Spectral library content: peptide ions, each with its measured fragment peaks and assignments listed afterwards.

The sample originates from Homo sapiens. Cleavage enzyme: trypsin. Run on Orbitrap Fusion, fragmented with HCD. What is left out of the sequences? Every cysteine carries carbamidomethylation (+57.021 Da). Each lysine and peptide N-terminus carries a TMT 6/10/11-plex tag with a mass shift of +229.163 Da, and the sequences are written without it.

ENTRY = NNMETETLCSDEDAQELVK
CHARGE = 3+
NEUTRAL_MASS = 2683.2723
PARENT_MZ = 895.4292
133.04 | 22.3 = imm C(cam);
200.10 | 7.0 = internal-AQ;
203.07 | 8.1 = internal-SD;
213.09 | 7.9;
230.17 | 39.2 = cleaved tag;
245.08 | 8.1 = internal-DE;
248.18 | 12.9;
258.11 | 9.3 = internal-QE;
314.14 | 9.1;
344.21 | 6.2 = b1;
360.10 | 7.2 = internal-DED;
363.10 | 10.5 = internal-CSD;
376.27 | 100.0 = y1;
458.25 | 13.5 = b2;
465.72 | 6.8;
475.34 | 72.0 = y2;
525.24 | 7.3;
561.30 | 6.8 = a3;
588.43 | 52.0 = y3;
589.29 | 15.5 = b3;
607.17 | 8.1;
699.46 | 7.8 = y4-H2O;
717.47 | 40.0 = y4;
718.34 | 45.4 = b4;
748.42 | 6.4;
801.38 | 7.0 = b5-H2O;
819.39 | 21.0 = b5;
820.38 | 6.4;
828.50 | 7.4 = y5-NH3;
845.53 | 17.8 = y5;
916.57 | 12.3 = y6;
920.43 | 7.5 = a6;
948.43 | 42.7 = b6;
1005.46 | 10.4;
1021.47 | 7.4;
1031.45 | 28.6;
1049.47 | 48.4 = b7;
1144.55 | 14.2 = b8-H2O;
1162.56 | 28.2 = b8;
1322.59 | 10.7 = b9
Match probability: 0.99

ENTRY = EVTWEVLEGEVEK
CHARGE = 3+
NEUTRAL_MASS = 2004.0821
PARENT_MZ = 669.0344
159.08 | 4.4 = internal-EG-CO;
159.09 | 13.8 = imm W;
183.11 | 4.4 = internal-VT-H2O;
185.16 | 5.4 = internal-VL-CO;
187.07 | 8.5 = internal-EG;
201.12 | 6.2 = internal-VT;
213.16 | 4.5 = internal-VL;
215.14 | 8.9 = internal-LE-CO;
226.27 | 25.2;
230.17 | 22.6 = cleaved tag;
243.13 | 10.5 = internal-LE;
248.18 | 3.7;
298.11 | 4.0;
300.16 | 4.8 = internal-LEG;
359.21 | 11.5 = b1;
373.21 | 6.4;
376.27 | 37.1 = y1;
437.73 | 6.9;
458.28 | 16.1 = b2;
487.31 | 4.8 = y2-H2O;
505.32 | 60.1 = y2;
541.32 | 6.7 = b3-H2O;
559.33 | 31.7 = b3;
562.32 | 4.5;
604.38 | 24.3 = y3;
628.35 | 4.9;
717.41 | 6.8 = a4;
727.39 | 4.2 = b4-H2O;
733.43 | 11.1 = y4;
745.40 | 34.1 = b4;
790.45 | 36.0 = y5;
846.45 | 10.7 = a5;
874.23 | 5.0;
874.45 | 100.0 = b5;
919.50 | 13.0 = y6;
945.53 | 4.2 = a6;
946.52 | 4.6;
955.50 | 3.9 = b6-H2O;
973.52 | 43.8 = b6;
1086.60 | 5.5 = b7
Match probability: 0.99

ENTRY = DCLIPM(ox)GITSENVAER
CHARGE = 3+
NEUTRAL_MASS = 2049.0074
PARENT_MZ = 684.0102
120.08 | 28.5;
153.10 | 16.8;
175.12 | 75.6 = y1;
181.10 | 17.8;
226.28 | 15.2;
230.17 | 89.3 = cleaved tag;
245.10 | 27.6 = internal-PM(ox);
248.18 | 30.5;
302.12 | 25.6 = internal-PM(ox)G;
331.22 | 21.0;
345.20 | 14.3 = b1;
376.27 | 34.3;
387.21 | 17.4 = internal-CLI;
444.30 | 15.3;
477.23 | 16.3 = a2;
505.23 | 82.2 = b2;
521.29 | 20.5;
575.34 | 15.1;
588.30 | 19.3;
590.31 | 54.2 = a3;
618.31 | 100.0 = b3;
637.30 | 19.1;
651.88 | 16.7;
703.40 | 22.4 = a4;
708.33 | 23.6;
731.40 | 71.9 = b4;
733.43 | 40.2;
792.45 | 12.6;
802.40 | 16.9;
804.38 | 25.5 = y7;
807.40 | 19.7;
905.43 | 59.5 = y8;
935.46 | 20.2;
1075.54 | 30.9 = y10;
1158.57 | 15.5 = y11-CH4SO;
1209.65 | 19.2;
1211.62 | 25.3;
1212.61 | 44.9;
1214.61 | 19.2;
1255.62 | 25.7 = y12-CH4SO
Match probability: 0.99

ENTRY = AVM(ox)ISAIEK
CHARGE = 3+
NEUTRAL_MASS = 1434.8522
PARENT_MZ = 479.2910
120.08 | 30.2;
132.08 | 10.9;
133.04 | 9.7;
136.08 | 22.0;
157.13 | 9.2;
175.12 | 18.4;
185.16 | 9.6;
213.16 | 8.1;
226.27 | 25.1;
230.17 | 94.3 = cleaved tag;
248.18 | 33.1;
274.16 | 26.2;
275.08 | 10.9;
284.70 | 15.2;
301.21 | 11.9 = b1;
329.24 | 9.8;
333.21 | 10.4;
342.22 | 8.1;
343.25 | 14.2;
350.22 | 14.7;
365.21 | 12.6;
374.22 | 9.6;
376.27 | 100.0 = y1;
377.28 | 13.2;
400.27 | 81.1 = b2;
442.32 | 8.8;
445.78 | 10.1;
460.28 | 8.7;
483.31 | 21.2 = b3-CH4SO;
487.31 | 12.6 = y2-H2O;
489.36 | 11.3;
505.32 | 77.4 = y2;
547.31 | 68.0 = b3;
587.29 | 13.8;
618.40 | 29.8 = y3;
660.39 | 9.9 = b4;
689.44 | 26.6 = y4;
729.42 | 10.6 = b5-H2O;
747.42 | 10.7 = b5;
818.46 | 10.1 = b6
Match probability: 0.99

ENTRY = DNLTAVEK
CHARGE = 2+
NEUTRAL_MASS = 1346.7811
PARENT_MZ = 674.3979
175.12 | 6.1;
175.16 | 8.7;
188.16 | 10.8;
226.28 | 32.7;
230.17 | 100.0 = cleaved tag;
262.15 | 6.6;
273.21 | 11.9;
345.20 | 51.6 = b1;
376.28 | 37.3 = y1;
431.25 | 17.2 = a2;
459.24 | 72.7 = b2;
460.24 | 13.3;
477.32 | 42.4;
544.33 | 52.7 = a3;
572.32 | 37.8 = b3;
590.33 | 13.9;
590.42 | 7.8;
604.30 | 8.5;
647.43 | 42.1;
665.40 | 10.0 = precursor-H2O++;
665.89 | 15.7 = precursor-NH3++;
701.37 | 25.6;
713.44 | 19.0;
758.38 | 31.2;
759.41 | 6.6;
776.47 | 59.8 = y5;
843.48 | 8.8 = b6;
871.47 | 21.6;
872.49 | 7.5;
889.56 | 15.9 = y6;
972.52 | 10.1 = b7;
973.52 | 6.0;
990.53 | 11.4;
1003.60 | 16.7 = y7;
1004.59 | 7.9;
1118.63 | 19.3;
1172.64 | 10.5;
1173.63 | 16.2;
1189.66 | 32.5;
1190.66 | 71.9
Match probability: 0.95

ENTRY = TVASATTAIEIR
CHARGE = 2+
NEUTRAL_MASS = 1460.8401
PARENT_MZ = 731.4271
158.09 | 12.6 = y1-NH3;
175.12 | 51.7 = y1;
176.16 | 8.0;
188.16 | 9.6;
230.17 | 100.0 = cleaved tag;
248.18 | 9.0;
271.18 | 8.3 = y2-NH3;
287.19 | 7.7;
288.20 | 61.4 = y2;
303.22 | 14.5 = a1;
331.22 | 40.5 = b1;
345.20 | 8.6;
359.21 | 10.7;
376.28 | 15.9;
413.24 | 19.8;
422.24 | 12.7;
430.29 | 22.7 = b2;
457.76 | 8.0;
501.32 | 15.5 = b3;
588.36 | 14.8 = b4;
632.35 | 9.8;
659.39 | 14.5 = b5;
709.42 | 10.5;
722.42 | 8.3 = precursor-H2O++;
760.44 | 13.0 = b6;
843.47 | 8.0 = b7-H2O;
861.49 | 12.2 = b7;
874.50 | 8.5 = y8;
914.52 | 10.1 = b8-H2O;
932.52 | 21.9 = b8;
961.53 | 13.7 = y9;
1032.57 | 27.1 = y10;
1045.61 | 7.8 = b9;
1131.63 | 23.8 = y11;
1174.65 | 12.6 = b10;
1232.67 | 15.4;
1287.71 | 9.9;
1302.68 | 7.5;
1303.70 | 28.4;
1304.71 | 62.0
Match probability: 0.99